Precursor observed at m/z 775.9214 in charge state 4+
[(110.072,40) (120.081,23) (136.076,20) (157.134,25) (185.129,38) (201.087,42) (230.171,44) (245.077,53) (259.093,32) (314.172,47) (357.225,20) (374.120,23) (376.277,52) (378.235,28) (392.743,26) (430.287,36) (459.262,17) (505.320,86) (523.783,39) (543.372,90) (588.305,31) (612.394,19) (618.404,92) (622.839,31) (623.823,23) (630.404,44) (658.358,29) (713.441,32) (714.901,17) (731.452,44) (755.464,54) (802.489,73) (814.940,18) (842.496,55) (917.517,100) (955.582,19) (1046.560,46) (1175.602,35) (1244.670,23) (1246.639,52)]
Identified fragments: 376.277 = y1+, 505.320 = y2+, 618.404 = y3+, 755.464 = y4+, 378.235 = y4++, 842.496 = y5+, 955.582 = y6+, 1244.670 = y9+, 622.839 = y9++, 658.358 = y10++, 714.901 = y11++, 814.940 = y13++, 430.287 = b2+, 543.372 = b3+, 630.404 = b4+, 731.452 = b5+, 802.489 = b6+, 917.517 = b7+, 1046.560 = b8+, 1175.602 = b9+, 1246.639 = b10+, 612.394 = b4-H2O+, 713.441 = b5-H2O+, 157.134 = int(AL-CO), 185.129 = int(AL), 201.087 = int(EA), 245.077 = int(DE), 259.093 = int(EE), 314.172 = int(EAL), 374.120 = int(DEE), 110.072 = immonium H, 230.171 = intact tag
Peptide matches:
1) (tmt)-SIISTADEEALLAELASSDLSHLEK(tmt) - 0.99
Elemental formula: C129[13C]8H228N30[15N]2O48
Monoisotopic mass: 3099.6593 Da
Error: -0.9 ppm
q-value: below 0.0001
Observed mass: 3099.656 Da
Order taken from the database: S1-I2, A13-E14, S17-D19

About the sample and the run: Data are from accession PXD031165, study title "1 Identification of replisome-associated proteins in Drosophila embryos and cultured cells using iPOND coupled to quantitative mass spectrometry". Species of origin: Drosophila melanogaster. The sample: extract: iPOND streptavidin pull-down of EdU-labelled nascent chromatin; multiplexed conditions: EdU pulse and thymidine chase replicates. Protein cleavage by trypsin. Acquired with HCD fragmentation.